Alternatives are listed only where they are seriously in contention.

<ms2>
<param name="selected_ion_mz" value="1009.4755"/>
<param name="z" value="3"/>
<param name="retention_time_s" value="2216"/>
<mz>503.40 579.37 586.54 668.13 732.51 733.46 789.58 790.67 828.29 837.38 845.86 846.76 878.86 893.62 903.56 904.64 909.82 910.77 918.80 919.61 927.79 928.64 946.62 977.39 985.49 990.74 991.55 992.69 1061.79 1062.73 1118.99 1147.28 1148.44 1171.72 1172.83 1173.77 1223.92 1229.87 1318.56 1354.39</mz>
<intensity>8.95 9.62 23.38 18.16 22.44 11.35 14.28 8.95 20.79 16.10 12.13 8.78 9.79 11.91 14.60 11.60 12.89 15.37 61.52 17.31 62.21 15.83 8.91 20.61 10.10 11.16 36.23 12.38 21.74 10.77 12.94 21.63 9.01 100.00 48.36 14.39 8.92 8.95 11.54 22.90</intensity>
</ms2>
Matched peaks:
- 503.40: y5
- 579.37: b6
- 789.58: b8
- 790.67: b8 13C
- 845.86: b17²⁺
- 903.56: b9
- 918.80: b18-H2O²⁺
- 927.79: b18²⁺
- 946.62: y9
- 1118.99: y21²⁺
- 1147.28: b22²⁺
- 1229.87: b12
- 1354.39: b26²⁺
Proposed sequence: HIAAGEPINPNDDTSASYPENVTQ[+0.9840]LAGSR as its M+1 isotope
How sure: tentative, 55%
Runners-up: HIAAGEPINPN[+0.9840]DDTSASYPENVTQLAGSR as its M+1 isotope - doubtful, 35%
Protein: Uncharacterized lipoprotein YdeJ (ydeJ, P96667)
Taxon: Bacillus subtilis
Neutral mass: 3025.405 Da (M+1 peak)

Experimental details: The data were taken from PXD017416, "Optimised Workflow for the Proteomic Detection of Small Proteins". Sample origin: Bacillus subtilis subsp. subtilis str. 168. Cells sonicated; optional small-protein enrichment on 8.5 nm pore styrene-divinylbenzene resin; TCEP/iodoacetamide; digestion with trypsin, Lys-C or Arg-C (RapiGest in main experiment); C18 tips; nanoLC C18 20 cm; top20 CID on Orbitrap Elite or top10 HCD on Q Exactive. Sample conditions: strain: 168 trp+; material: cells (intracellular proteins); extract: Arg-C digest; method: LTQ Orbitrap Elite, CID. Proteins were cut into peptides with trypsin. Ions fragmented via CID. Fragment masses are of low resolution, good to about 0.5 m/z.